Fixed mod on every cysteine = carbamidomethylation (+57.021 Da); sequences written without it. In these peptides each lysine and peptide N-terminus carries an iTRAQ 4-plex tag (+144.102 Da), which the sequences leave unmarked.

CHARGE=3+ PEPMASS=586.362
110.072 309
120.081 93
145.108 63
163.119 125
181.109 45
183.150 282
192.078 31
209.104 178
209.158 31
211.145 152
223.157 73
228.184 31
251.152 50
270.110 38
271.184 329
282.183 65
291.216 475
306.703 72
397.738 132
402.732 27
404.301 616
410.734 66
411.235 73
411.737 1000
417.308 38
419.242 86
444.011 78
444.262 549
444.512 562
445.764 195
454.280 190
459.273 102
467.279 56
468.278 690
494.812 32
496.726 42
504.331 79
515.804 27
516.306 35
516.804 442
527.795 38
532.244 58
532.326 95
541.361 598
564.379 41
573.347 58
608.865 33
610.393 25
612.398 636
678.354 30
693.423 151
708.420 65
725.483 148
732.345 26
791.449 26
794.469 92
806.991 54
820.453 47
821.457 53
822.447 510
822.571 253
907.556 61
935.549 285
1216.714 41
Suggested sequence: KFEEIPIAHIK, probability 99%
Mods: only the fixed ones
Explained intensity: 67%
Bond coverage: 10 of 10
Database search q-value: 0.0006
Organism: Homo sapiens
Measured neutral mass: 1756.064 Da
Order not shown by the fragments: none
Identified fragments:
110.072 309 <imm H>
120.081 93 <imm F>
145.108 63 <intact tag>
163.119 125 <unassigned>
181.109 45 <internal AH-CO>
183.150 282 <internal IP-CO>
192.078 31 <unassigned>
209.104 178 <internal AH>
209.158 31 <b1++>
211.145 152 <internal IP>
223.157 73 <internal HI-CO>
228.184 31 <unassigned>
251.152 50 <internal HI>
270.110 38 <unassigned>
271.184 329 <y3++>
282.183 65 <internal PIA>
291.216 475 <y1>
306.703 72 <y4++>
397.738 132 <unassigned>
402.732 27 <b4-H2O++>
404.301 616 <y2>
410.734 66 <unassigned>
411.235 73 <unassigned>
411.737 1000 <b4++>
417.308 38 <b1>
419.242 86 <internal PIAH>
444.011 78 <unassigned>
444.262 549 <unassigned>
444.512 562 <unassigned>
445.764 195 <unassigned>
454.280 190 <unassigned>
459.273 102 <b5-H2O++>
467.279 56 <unassigned>
468.278 690 <b5++>
494.812 32 <unassigned>
496.726 42 <unassigned>
504.331 79 <unassigned>
515.804 27 <unassigned>
516.306 35 <unassigned>
516.804 442 <b6++>
527.795 38 <unassigned>
532.244 58 <unassigned>
532.326 95 <internal PIAHI>
541.361 598 <y3>
564.379 41 <b2>
573.347 58 <b7++>
608.865 33 <b8++>
610.393 25 <unassigned>
612.398 636 <y4>
678.354 30 <unassigned>
693.423 151 <b3>
708.420 65 <unassigned>
725.483 148 <y5>
732.345 26 <unassigned>
791.449 26 <unassigned>
794.469 92 <unassigned>
806.991 54 <unassigned>
820.453 47 <unassigned>
821.457 53 <unassigned>
822.447 510 <unassigned>
822.571 253 <unassigned>
907.556 61 <a5>
935.549 285 <b5>
1216.714 41 <b8>

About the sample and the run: Origin (species): Homo sapiens. Sample conditions: strain: HCT116; material: cells; health: colorectal cancer; itraq mix: metastatic clone (116, 117) vs non-metastatic parent clone (114, 115). The peptides come from proteins digested with trypsin. The measurements were made on LTQ Orbitrap Velos.